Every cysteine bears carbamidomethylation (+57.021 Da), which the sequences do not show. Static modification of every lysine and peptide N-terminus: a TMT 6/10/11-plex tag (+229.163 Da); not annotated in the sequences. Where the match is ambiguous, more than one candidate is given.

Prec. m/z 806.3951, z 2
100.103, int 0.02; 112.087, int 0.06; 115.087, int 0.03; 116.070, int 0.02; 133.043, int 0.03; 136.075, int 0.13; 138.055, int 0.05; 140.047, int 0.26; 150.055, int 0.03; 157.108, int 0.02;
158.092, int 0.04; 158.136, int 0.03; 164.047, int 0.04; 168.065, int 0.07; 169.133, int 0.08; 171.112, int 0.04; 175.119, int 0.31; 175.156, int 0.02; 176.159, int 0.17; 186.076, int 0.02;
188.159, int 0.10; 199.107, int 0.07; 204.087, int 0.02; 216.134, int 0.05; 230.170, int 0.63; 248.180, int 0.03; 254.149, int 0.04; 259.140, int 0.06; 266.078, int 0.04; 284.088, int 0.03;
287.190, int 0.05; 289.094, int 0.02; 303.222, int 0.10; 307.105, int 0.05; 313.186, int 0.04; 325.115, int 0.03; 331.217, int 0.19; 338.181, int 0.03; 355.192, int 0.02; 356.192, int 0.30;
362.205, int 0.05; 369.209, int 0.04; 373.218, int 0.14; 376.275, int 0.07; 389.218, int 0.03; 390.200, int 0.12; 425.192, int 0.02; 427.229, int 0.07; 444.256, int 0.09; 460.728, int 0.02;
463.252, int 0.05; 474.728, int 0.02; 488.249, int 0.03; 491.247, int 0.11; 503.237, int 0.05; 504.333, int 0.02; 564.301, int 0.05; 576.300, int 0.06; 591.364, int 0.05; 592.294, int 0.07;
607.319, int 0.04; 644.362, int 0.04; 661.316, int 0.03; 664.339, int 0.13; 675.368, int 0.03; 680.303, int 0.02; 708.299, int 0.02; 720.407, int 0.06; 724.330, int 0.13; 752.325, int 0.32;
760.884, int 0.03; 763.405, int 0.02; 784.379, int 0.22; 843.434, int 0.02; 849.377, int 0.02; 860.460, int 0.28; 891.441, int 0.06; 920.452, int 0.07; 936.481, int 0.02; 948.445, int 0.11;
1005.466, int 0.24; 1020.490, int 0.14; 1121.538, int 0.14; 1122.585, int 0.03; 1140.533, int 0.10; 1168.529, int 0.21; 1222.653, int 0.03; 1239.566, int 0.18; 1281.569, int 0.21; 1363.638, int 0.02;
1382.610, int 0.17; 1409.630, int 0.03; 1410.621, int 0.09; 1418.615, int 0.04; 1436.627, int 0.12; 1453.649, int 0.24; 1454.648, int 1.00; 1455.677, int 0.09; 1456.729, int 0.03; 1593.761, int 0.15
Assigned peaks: 175.119 y1 +R, 373.218 y3 +PT, 444.256 y4 +A, 607.319 y5 +Y, 664.339 y6 +G, 763.405 y7 +V, 860.460 y8 +P, 1020.490 y9 +C, 1121.538 y10 +T, 1281.569 y11 +C, 331.217 b1 +T, 491.247 b2 +C, 592.294 b3 +T, 752.325 b4 +C, 849.377 b5 +P, 948.445 b6 +V, 1005.466 b7 +G, 1168.529 b8 +Y, 1239.566 b9 +A, 157.108 y1-H2O, 158.092 y1-NH3, 259.140 y2-NH3, 356.192 y3-NH3, 427.229 y4-NH3, 843.434 y8-NH3, 303.222 a1, 463.252 a2, 564.301 a3, 724.330 a4, 920.452 a6, 1140.533 a8, 254.149 internal PVG, 488.249 internal PVGYA, 112.087 imm. R-NH3, 133.043 imm. C(cam), 136.075 imm. Y, 230.170 whole tag
Suggested sequence: TCTCPVGYAPTR (confidence 99%)
Mods: only the fixed ones
Chemical formula: C65[13C]4H111N18[15N]O21S2
Theoretical neutral mass: 1610.7748 Da
Error: +0.5 ppm
Intensity explained: 52%
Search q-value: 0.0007

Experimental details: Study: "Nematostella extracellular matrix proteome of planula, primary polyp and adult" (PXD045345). The biological source of the sample is Nematostella vectensis. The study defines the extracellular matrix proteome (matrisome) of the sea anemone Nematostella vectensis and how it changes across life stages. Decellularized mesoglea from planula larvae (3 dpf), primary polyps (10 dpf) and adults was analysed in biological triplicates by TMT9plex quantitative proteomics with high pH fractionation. The sample: material: decellularized mesoglea (extracellular matrix). The proteins had been digested by trypsin. The peptides were measured on Q Exactive.